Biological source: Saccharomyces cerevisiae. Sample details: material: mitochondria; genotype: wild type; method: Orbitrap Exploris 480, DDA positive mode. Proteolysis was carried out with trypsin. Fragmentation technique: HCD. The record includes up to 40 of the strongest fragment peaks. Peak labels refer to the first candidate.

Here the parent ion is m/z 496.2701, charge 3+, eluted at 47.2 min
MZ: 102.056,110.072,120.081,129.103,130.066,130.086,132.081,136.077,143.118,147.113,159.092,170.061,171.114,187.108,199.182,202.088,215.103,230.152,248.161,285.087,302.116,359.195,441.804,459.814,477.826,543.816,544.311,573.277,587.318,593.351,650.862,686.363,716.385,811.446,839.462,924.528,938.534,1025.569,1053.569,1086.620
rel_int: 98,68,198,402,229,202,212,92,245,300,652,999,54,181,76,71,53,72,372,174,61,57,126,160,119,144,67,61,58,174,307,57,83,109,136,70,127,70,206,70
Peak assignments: y1 (147.113), y2 (248.161), y6 (716.385), y9 (1086.620), y9^2 (543.816), y10^2 (593.351), y11^2 (650.862), b2 (302.116), y1-18 (129.103), y1-17 (130.086), y2-18 (230.152), y3-18 (359.195), immonium E (102.056), immonium W (159.092)
ID: WDVTLRPELETK
Probability: 99%
Close rivals: none found
Mass error: +3.8 ppm
Intensity explained: 43%
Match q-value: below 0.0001
Species: Saccharomyces cerevisiae
Neutral mass: 1485.788 Da